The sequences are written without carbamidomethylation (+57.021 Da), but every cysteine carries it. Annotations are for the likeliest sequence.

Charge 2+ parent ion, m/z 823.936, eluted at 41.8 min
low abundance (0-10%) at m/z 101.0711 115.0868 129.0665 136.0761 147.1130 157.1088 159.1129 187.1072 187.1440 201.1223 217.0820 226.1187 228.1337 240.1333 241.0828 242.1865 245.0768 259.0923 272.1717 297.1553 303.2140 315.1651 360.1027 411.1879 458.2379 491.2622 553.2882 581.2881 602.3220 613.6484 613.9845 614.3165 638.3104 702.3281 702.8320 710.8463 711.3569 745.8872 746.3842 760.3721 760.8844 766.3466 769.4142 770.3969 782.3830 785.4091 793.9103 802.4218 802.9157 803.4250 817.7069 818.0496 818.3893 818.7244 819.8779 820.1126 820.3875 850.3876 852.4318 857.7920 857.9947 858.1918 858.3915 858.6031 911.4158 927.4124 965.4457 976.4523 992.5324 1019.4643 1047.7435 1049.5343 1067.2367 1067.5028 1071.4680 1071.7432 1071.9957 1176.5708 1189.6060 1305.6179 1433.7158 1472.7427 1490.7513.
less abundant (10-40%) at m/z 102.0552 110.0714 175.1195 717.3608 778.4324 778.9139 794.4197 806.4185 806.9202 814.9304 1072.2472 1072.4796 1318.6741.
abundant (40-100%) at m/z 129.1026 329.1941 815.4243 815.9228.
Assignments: y1 +R (175.1195), y3 +PG (329.1941), y4 +E (458.2379), y11++ (602.3220), y13++ +GC (710.8463), b5 (581.2881), b6 +G (638.3104), b12 (1318.6741), b14 +PG (1472.7427), y1-H2O (157.1088), y6-NH3 (711.3569), y9-NH3 (992.5324), prec-H2O++ (814.9304), prec-NH3++ (815.4243), Imm-E (102.0552), Imm-H (110.0714), prec-NH3++ isotope (815.9228)
Interpretation: LLGCHGPLANREPGR
Posterior probability: 0.99
Molecular formula: C69H115N25O20S
Calculated mass: 1645.8471 Da
Explained intensity: 40%
Backbone bonds with an ion: 7 of 14
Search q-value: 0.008

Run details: Metaproteomic survey of 17 fermented foods, each analysed in triplicate, to measure how much microbial protein contributes to the food proteome. This subset holds three tempeh runs. Sample conditions: material: tempeh; extract: SDS lysate, S-Trap tryptic peptides. The protease here was trypsin. Instrument = Orbitrap Exploris 480; fragmentation = HCD.